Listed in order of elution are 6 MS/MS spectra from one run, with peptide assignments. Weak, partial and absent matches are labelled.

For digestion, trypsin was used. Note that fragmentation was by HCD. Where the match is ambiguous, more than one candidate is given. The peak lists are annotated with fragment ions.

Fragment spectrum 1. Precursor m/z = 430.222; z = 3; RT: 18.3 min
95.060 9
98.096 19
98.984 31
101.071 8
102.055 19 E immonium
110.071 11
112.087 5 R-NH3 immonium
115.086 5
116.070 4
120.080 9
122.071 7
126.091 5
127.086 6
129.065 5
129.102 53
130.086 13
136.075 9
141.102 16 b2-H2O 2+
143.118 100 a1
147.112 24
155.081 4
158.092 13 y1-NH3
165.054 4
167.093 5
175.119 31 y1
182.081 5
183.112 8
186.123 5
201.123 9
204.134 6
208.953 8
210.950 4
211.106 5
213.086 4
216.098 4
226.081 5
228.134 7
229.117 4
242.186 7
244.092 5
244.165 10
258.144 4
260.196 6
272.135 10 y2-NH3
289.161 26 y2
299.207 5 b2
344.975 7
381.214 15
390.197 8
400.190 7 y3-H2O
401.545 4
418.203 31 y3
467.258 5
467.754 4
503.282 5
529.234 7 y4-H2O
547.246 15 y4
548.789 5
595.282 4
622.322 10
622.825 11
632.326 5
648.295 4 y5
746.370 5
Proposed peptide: (+57.02)-IKVENTEENR [more likely than not]

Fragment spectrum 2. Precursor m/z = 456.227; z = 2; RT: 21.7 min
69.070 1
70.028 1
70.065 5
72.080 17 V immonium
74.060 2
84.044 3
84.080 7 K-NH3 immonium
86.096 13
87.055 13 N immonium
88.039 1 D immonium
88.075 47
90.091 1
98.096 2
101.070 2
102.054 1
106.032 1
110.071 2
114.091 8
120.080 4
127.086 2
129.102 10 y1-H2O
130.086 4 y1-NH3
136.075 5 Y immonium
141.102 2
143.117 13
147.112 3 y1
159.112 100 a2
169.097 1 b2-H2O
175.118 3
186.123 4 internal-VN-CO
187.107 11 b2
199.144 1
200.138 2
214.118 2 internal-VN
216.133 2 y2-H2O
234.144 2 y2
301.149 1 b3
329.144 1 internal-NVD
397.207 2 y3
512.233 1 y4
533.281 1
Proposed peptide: SVNVDYSK [highly likely]
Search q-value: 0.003 | Stretches of unproven order: S1-V2

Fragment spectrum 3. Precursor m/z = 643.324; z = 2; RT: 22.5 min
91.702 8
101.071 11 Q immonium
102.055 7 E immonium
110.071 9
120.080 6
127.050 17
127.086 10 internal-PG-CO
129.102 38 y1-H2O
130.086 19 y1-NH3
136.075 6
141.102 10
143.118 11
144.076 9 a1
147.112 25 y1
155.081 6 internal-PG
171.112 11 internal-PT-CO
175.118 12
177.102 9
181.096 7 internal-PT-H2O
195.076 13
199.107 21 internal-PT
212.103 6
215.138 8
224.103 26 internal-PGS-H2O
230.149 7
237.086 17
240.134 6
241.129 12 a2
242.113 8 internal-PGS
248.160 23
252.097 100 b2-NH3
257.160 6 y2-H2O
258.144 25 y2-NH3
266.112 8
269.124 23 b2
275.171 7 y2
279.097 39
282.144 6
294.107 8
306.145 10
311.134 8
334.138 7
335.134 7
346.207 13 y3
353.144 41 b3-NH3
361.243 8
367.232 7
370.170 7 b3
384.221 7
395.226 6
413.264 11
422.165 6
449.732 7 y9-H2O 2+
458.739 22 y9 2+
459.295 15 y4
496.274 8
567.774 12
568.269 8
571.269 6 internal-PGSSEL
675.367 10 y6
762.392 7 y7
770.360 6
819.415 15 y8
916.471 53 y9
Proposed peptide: (+57.02)-NPTPGSSELAQK [about even]

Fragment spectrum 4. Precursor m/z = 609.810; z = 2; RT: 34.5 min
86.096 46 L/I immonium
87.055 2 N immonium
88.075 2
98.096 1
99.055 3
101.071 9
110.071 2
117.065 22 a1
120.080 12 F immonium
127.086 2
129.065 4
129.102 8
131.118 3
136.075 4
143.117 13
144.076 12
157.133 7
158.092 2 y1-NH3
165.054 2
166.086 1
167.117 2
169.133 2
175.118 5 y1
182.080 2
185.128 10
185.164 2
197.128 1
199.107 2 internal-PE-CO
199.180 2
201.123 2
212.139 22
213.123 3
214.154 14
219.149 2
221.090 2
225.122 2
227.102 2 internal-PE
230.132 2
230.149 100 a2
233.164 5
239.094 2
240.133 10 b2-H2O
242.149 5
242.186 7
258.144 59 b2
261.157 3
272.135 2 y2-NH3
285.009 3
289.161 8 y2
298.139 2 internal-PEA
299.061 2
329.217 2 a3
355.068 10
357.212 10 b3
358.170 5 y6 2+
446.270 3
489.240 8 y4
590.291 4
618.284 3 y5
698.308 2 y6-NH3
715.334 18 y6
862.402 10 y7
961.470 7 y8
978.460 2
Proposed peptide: (+57.02)-SLVFPEAENR [more likely than not]

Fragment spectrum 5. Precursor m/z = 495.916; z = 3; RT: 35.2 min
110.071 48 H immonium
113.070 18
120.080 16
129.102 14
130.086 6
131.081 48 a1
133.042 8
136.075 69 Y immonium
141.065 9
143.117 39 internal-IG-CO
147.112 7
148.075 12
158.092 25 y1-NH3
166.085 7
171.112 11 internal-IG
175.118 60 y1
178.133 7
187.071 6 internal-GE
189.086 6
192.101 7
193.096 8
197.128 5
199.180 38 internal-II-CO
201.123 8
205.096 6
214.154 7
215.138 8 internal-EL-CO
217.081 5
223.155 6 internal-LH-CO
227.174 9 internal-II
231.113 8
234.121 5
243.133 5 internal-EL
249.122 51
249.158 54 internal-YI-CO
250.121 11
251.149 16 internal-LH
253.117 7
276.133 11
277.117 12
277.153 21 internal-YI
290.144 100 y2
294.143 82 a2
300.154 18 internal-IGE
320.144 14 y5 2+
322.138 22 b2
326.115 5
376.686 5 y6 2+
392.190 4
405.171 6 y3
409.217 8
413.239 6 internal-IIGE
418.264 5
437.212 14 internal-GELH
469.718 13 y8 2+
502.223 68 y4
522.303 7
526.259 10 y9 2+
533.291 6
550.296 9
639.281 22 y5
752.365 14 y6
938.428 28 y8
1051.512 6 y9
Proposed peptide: (+57.02)-TYIIGELHPDDR [more likely than not]

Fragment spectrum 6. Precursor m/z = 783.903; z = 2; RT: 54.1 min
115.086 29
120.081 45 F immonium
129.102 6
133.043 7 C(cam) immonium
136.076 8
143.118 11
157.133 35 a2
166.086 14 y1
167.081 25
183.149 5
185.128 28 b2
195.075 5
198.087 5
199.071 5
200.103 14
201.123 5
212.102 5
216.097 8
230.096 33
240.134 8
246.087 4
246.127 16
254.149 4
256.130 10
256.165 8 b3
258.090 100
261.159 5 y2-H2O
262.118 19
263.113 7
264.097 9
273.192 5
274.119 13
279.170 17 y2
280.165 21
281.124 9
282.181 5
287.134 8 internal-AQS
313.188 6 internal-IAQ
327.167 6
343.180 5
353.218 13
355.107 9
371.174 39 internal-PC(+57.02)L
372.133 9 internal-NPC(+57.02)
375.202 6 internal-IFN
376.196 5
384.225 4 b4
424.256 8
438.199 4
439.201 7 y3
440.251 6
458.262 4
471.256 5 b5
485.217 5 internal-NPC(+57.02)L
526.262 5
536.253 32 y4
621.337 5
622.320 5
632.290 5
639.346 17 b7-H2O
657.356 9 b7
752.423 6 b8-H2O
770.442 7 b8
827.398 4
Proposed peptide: AIAQSSVIFNPC(+57.02)LF [almost certain]
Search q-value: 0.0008 | Stretches of unproven order: A1-I2, S6-V7, F9-N10